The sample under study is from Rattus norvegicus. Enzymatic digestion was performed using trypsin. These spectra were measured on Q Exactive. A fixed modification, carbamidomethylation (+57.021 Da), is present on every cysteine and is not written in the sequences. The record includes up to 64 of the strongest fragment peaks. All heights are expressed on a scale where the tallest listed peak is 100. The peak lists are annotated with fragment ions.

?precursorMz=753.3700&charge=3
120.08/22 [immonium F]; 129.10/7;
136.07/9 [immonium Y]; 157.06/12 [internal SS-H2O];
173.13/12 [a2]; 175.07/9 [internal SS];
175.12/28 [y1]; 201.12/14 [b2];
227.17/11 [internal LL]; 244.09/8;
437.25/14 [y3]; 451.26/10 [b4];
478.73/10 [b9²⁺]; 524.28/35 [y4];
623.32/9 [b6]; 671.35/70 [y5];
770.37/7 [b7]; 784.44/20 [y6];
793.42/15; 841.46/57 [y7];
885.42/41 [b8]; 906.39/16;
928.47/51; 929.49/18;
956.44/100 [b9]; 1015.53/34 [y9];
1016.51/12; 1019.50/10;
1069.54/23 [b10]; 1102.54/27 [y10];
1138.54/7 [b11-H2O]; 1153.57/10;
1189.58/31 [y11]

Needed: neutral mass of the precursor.
The value is 2257.088 Da, the product of (m/z − 1.00728) and 3.

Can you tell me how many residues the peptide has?
Residue count: 21.

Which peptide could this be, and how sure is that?
SLLHGDFDALSSSSGLFSYVR - firm

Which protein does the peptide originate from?
Amino acid transporter heavy chain SLC3A2 (Slc3a2, Q794F9), residues 429 to 449.

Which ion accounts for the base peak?
Peak at m/z 956.44, assigned b9: the first 9 residues (SLLHGDFDA), charge 1+.

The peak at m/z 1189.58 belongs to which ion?
The peak at m/z 1189.58 comes from y11, that is, the last 11 residues (SSSSGLFSYVR), charge 1+.

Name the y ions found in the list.
y1, y3, y4, y5, y6, y7, y9, y10 and y11.